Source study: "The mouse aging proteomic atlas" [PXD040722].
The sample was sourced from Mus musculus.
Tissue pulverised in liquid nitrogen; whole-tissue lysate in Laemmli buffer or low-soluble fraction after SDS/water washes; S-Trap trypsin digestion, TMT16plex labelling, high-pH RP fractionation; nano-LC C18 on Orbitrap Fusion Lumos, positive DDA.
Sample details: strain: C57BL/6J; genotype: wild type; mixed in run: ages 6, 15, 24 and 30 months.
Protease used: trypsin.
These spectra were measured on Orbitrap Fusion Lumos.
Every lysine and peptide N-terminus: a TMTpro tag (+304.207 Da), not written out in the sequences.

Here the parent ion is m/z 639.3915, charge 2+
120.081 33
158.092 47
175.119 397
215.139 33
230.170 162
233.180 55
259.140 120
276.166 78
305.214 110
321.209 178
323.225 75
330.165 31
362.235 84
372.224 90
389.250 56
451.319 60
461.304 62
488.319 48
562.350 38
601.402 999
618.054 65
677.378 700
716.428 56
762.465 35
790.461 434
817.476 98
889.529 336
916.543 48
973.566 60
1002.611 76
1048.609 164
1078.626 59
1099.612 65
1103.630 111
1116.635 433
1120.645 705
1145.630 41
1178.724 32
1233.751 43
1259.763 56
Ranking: {"GVTDIVITR": "very strong"}
Mods: only the fixed ones
Bond coverage: 8 of 8
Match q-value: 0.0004
Source protein: 2-oxoglutarate and iron-dependent oxygenase domain-containing protein 3 (Ogfod3, Q9D136)
Observed mass: 1276.768 Da
Order not fixed by the main ion series: none
Annotated peaks:
158.09 y1-NH3
175.12 y1
215.14 IT internal
259.14 y2-NH3
276.17 y2
305.21 intact tag
330.17 TDI internal
362.24 b1
372.22 y3-NH3
389.25 y3
461.30 b2
488.32 y4
562.35 b3
601.40 y5
677.38 b4
716.43 y6
762.47 a5
790.46 b5
817.48 y7
889.53 b6
916.54 y8
1002.61 b7